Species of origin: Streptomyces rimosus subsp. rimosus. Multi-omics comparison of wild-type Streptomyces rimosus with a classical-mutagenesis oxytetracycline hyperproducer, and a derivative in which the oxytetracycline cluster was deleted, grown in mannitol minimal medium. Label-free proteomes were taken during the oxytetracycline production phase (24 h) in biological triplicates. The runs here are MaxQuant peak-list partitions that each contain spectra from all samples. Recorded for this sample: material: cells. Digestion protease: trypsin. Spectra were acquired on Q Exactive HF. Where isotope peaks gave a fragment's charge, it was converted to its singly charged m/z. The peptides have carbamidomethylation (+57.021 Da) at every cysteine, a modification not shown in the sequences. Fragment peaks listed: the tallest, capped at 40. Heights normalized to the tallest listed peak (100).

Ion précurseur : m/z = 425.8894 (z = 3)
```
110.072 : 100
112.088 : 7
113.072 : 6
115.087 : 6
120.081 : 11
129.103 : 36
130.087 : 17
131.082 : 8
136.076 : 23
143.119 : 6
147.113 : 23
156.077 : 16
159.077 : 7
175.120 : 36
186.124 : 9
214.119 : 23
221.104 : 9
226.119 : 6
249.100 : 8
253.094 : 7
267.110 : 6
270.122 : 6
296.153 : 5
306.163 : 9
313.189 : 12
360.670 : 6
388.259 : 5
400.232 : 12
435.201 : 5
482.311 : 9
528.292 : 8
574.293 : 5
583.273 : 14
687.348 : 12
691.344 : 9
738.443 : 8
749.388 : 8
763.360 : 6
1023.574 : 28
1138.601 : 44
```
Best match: HDERPQLPQR
Certainty: almost certain, 99%
Modifications: none
Chemical formula: C53H86N20O17
Calculated monoisotopic mass: 1274.6480 Da
Precursor mass error: -1.3 ppm
Intensity explained: 40%
Protein: histidine kinase (SRIMR7_11475, A0ABY3YXP7)
Location: 838-847
Taxon: Streptomyces rimosus
Order taken from the database: E3-L7, P8-Q9
Peaks accounted for:
m/z 110.072: imm(H)
m/z 112.088: imm(R-NH3)
m/z 175.120: y1
m/z 253.094: b2
m/z 400.232: y3
m/z 1023.574: y8
m/z 1138.601: y9